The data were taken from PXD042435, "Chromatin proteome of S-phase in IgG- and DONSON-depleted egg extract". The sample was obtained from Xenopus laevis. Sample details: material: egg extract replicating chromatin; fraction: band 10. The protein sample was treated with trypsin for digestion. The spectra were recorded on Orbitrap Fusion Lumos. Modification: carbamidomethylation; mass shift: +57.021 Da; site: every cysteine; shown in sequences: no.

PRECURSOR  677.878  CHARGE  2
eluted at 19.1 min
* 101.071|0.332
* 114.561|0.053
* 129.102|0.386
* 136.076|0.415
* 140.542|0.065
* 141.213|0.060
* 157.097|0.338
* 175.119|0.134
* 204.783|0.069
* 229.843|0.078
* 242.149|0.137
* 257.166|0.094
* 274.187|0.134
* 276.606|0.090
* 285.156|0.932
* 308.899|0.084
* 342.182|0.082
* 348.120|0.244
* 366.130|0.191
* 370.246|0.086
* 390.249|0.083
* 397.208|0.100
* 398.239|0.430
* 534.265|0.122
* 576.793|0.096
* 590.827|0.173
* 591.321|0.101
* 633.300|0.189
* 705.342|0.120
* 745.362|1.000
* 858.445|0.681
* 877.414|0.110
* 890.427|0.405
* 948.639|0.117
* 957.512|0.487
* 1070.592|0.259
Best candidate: GVQLVLPNHSYK (99%)
Mods: none
Chemical formula: C62H99N17O17
Intensity explained: 71%
Order not shown by the fragments: G1-V2, P7-N8, S10-K12
Marked peaks:
m/z 745.362: y6
m/z 285.156: b3
m/z 858.445: y7
m/z 957.512: y8
m/z 398.239: b4
m/z 136.076: imm. Y
m/z 129.102: a2
m/z 157.097: b2
m/z 101.071: imm. Q
m/z 1070.592: y9
m/z 590.827: y10-H2O++
m/z 242.149: int QL
m/z 534.265: y4
m/z 591.321: y10-NH3++
m/z 397.208: y3
m/z 370.246: a4